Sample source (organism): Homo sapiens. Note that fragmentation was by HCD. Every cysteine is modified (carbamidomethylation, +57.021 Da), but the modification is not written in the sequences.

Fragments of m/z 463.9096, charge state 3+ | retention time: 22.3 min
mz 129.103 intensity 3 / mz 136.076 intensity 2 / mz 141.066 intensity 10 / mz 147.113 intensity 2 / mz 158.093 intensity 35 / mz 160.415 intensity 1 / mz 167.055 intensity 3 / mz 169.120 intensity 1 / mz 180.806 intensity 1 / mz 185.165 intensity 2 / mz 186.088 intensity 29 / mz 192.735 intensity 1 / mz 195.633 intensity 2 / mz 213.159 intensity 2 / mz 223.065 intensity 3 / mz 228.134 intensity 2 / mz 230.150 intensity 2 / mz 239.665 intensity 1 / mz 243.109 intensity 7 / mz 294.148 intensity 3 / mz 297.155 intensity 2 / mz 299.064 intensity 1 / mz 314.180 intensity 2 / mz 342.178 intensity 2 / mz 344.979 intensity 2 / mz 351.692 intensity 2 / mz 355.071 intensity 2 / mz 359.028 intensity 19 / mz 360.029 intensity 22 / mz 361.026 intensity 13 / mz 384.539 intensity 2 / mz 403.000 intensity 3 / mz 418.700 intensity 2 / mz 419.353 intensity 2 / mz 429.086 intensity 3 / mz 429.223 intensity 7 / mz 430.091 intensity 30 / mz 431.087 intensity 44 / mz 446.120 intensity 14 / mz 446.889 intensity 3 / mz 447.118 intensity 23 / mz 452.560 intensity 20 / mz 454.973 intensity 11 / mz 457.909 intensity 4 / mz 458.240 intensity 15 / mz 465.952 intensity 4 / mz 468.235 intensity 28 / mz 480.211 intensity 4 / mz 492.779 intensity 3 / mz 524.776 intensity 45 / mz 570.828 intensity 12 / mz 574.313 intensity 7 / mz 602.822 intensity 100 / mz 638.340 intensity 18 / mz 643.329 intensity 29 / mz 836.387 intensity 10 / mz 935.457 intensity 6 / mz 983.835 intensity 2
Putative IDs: {"NAGVIVNNKGEM(+15.99)K": "99%"}
Elemental formula: C57H100N18O20S | Calculated monoisotopic mass: 1388.7082 Da | Mass error: -0.9 ppm | Backbone bonds with an ion: 9 of 12 | Organism: Homo sapiens | Neutral mass: 1388.707 Da | Order taken from the database: N7-K9, G10-E11
Marked peaks: y1-H2O+ at 129.103; y1+ at 147.113; a2+ at 158.093; VI-CO internal at 185.165; b2+ at 186.088; VI internal at 213.159; AGV internal at 228.134; y2-CH4SO+ at 230.150; b3+ at 243.109; y2+ at 294.148; a4+ at 314.180; b4+ at 342.178; y7++ at 418.700; precursor-H2O+++ at 457.909; y8++ at 468.235; y4+ at 480.211; y9-CH4SO++ at 492.779; y9++ at 524.776; y10++ at 574.313; y11++ at 602.822; y12++ at 638.340; y7+ at 836.387; y8+ at 935.457